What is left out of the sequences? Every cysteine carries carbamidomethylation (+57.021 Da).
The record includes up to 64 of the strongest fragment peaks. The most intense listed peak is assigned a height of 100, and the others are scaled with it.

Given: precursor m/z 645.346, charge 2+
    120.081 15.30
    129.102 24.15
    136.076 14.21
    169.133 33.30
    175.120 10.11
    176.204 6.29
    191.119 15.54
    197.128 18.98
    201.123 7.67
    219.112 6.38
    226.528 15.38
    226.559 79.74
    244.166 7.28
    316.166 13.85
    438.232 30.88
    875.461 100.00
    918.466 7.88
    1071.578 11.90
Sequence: AFPVPSSLASSAR
Confidence in the match: 90%
Other candidates: none close
Mods: none
Elemental formula: C57H92N16O18
Calculated mass: 1288.6776 Da
Bond coverage: 4 of 12
Source protein: Phospho-2-dehydro-3-deoxyheptonate aldolase (FOMPIDRAFT_1036613, S8E8A3)
Protein positions: 259-271
Neutral mass: 1288.677 Da
Order not fixed by the main ion series: A1-F2, P5-A12
Peak identities: 875.461 y(9); 169.133 internal-PV-CO; 438.232 y(9)^2; 197.128 internal-PV; 191.119 a(2); 120.081 F immonium; 316.166 b(3); 1071.578 y(11); 175.120 y(1); 201.123 internal-SL; 219.112 b(2)

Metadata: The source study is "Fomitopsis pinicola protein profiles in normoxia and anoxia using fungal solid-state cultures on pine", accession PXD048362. This sample is of Fomitopsis pinicola origin. Shotgun proteomics compared the brown-rot fungus Fomitopsis pinicola grown in solid-state culture on pine wood under normoxia (air) and anoxia (nitrogen). The aim was to characterise the molecular changes, including wood-degrading enzymes, induced by each atmosphere. The digesting enzyme was trypsin. Measured on Orbitrap Exploris 480.